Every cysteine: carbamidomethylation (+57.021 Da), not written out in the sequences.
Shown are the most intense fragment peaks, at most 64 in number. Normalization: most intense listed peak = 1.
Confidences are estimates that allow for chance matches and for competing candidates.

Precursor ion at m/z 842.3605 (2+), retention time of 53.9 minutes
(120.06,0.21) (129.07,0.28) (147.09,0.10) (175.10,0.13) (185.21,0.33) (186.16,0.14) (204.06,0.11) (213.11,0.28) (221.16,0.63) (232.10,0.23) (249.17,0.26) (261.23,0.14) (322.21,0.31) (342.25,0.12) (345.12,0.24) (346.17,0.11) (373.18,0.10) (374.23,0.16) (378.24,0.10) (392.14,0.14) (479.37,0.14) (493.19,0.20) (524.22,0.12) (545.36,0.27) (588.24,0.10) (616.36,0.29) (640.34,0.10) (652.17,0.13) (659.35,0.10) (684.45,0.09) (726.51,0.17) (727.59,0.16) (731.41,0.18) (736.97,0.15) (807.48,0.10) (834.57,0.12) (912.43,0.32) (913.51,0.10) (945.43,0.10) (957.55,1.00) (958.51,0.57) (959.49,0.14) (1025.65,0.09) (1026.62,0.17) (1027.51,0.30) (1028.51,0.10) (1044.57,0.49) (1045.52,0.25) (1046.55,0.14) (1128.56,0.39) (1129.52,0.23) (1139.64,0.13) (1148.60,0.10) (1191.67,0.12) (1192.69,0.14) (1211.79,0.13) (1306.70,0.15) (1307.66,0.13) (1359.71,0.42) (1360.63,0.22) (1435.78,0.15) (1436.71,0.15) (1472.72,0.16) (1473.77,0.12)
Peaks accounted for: {"120.06": "imm. F", "175.10": "y1", "221.16": "a2", "249.17": "b2", "374.23": "y3-NH3", "378.24": "b3", "479.37": "y9^2", "493.19": "b4", "545.36": "y5", "616.36": "y6", "640.34": "b5", "731.41": "y7", "957.55": "y9", "958.51": "y9 isotope", "1027.51": "y10-NH3", "1028.51": "y10-NH3 isotope", "1044.57": "y10", "1045.52": "y10 isotope", "1139.64": "b10", "1191.67": "y11", "1306.70": "y12", "1307.66": "y12 isotope", "1435.78": "y13", "1436.71": "y13 isotope"}
ID: TFEDFSPEDAGPSER
Estimated confidence: confident, 99%
Could also be: none in contention
Chemical formula: C72H102N18O29 | Mass error: +0.3 ppm | Intensity explained: 48% | Cleavages seen: 9 of 14 | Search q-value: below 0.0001 | Protein match: B-box zinc finger domain-containing protein (TGME49_299190, A0A125YX97) | Species: Toxoplasma gondii

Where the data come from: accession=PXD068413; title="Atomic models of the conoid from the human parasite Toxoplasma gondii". Sample organism: Toxoplasma gondii. Enzyme: trypsin. Which instrument? Orbitrap Eclipse. MS2 resolution: low (0.5 m/z tolerance).